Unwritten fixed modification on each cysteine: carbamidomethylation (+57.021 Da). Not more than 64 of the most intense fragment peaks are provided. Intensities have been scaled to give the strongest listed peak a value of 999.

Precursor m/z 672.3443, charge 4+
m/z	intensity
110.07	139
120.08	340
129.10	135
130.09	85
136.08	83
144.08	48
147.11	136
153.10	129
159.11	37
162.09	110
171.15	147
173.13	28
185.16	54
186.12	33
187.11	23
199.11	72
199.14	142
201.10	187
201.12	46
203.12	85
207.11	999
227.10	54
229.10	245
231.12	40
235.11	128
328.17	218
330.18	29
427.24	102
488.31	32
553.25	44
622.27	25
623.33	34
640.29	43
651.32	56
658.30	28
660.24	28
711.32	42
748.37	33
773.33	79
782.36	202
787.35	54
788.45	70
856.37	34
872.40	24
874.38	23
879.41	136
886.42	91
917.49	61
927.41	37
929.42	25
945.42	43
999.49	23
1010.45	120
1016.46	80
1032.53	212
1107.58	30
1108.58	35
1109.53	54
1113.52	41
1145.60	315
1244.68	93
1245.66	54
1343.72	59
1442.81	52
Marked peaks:
- immonium H, 110.07
- immonium F, 120.08
- y1-18, 129.10
- y1-17, 130.09
- y1, 147.11
- VS-28 internal, 159.11
- VV-28 internal, 171.15
- GK internal, 186.12
- VS internal, 187.11
- VV internal, 199.14
- PM-28 internal, 201.10
- MV-28 internal, 203.12
- a2, 207.11
- PM internal, 229.10
- MV internal, 231.12
- b2, 235.11
- PMV internal, 328.17
- MVV internal, 330.18
- PMVV internal, 427.24
- y4, 488.31
- b8, 787.35
- y7, 788.45
- b9-18, 856.37
- b9, 874.38
- y8, 917.49
- b10-18, 927.41
- b10, 945.42
- b11, 1016.46
- y9, 1032.53
- b12, 1113.52
- y10, 1145.60
- y11, 1244.68
- y13, 1442.81
Sequence: SFMGAHGVSAAPMVVVLDEDGKDLLK
Match confidence: near certain, 99%
Next best: -
Modified residues: none | Molecular formula: C118H192N30O37S2 | Theoretical neutral mass: 2685.3506 Da | Mass error: -0.9 ppm | Intensity explained: 70% | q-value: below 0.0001 | Protein match: Thioredoxin-like fold domain-containing protein (HMPREF9195_00896, A0AA87TFA6) | Observed mass: 2685.348 Da

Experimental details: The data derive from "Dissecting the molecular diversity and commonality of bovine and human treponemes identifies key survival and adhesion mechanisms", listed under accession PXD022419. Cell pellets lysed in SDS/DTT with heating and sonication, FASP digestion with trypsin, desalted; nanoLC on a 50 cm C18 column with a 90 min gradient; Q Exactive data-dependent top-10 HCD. Recorded for this sample: material: cell pellet. Proteins were proteolysed with trypsin. Instrument of acquisition: Q Exactive.